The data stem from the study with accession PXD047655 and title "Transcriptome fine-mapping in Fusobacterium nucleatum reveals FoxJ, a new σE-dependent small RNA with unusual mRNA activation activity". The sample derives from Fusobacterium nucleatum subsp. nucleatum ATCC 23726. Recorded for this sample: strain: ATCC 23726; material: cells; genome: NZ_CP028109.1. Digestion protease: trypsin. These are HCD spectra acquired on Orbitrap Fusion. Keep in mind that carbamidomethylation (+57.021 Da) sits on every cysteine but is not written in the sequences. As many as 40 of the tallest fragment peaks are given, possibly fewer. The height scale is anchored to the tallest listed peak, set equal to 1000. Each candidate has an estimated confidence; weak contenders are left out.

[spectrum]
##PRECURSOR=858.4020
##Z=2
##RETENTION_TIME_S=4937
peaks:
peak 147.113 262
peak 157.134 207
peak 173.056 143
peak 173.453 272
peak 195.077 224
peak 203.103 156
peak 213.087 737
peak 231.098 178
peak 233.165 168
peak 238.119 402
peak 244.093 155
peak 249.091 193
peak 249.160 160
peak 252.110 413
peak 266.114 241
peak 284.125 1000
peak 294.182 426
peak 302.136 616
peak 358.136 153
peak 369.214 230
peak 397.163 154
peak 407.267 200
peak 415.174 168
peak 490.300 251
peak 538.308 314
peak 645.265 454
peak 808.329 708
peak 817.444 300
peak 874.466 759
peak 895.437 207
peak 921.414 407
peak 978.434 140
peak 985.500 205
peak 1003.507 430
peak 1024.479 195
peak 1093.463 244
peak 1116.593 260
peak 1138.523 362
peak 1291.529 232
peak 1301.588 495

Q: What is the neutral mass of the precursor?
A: 1714.789 Da, found by subtracting 1.00728 from the m/z and multiplying the difference by 2.

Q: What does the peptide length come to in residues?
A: The peptide has 14 residues.

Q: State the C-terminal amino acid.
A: Lysine, K.

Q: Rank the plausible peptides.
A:
- ETAIYNENNEMLFK | secure

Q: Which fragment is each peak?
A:
y1 147.113
a2 203.103
b2-H2O 213.087
b2 231.098
NE internal 244.093
b3-H2O 284.125
y2 294.182
b3 302.136
NEN internal 358.136
y3 407.267
y4 538.308
y7 895.437
y8 1024.479
y9 1138.523
b11-H2O 1291.529
y10 1301.588
Probably co-isolated: HNYTEYLGDESFLEGPTENTKK [z=3] - b2 252.110, b3 415.174, y4 490.300, b5 645.265, b6 808.329, y7 817.444, y8 874.466, b7 921.414, b8 978.434, y9 1003.507, b9 1093.463, y10 1116.593